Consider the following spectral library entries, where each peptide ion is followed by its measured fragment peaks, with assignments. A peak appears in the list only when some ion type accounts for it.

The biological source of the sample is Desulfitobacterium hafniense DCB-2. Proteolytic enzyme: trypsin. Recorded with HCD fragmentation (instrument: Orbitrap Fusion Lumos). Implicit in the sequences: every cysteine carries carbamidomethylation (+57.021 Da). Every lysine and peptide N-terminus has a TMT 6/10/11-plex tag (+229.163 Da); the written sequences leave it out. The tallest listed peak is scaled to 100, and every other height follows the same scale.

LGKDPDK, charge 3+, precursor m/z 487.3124
230.173=54.2 = intact tag
315.263=7.6 = a1
343.258=8.6 = b1
376.280=42.5 = y1
400.280=2.9 = b2
436.789=100.0 = b4++
491.309=4.5 = y2
530.320=7.7 = int(GKD)
542.830=13.4 = b6++
559.341=10.8 = y6++
588.362=85.3 = y3
703.390=4.8 = y4
872.571=5.2 = b4
Confidence: near certain, 99%

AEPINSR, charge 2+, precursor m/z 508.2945
158.094=29.3 = y1-NH3
175.121=95.6 = y1
230.172=100.0 = intact tag
301.210=24.9 = b1
402.259=14.8 = a2
430.254=65.4 = b2
527.307=19.1 = b3
586.335=35.7 = y5
Confidence: very likely, 95%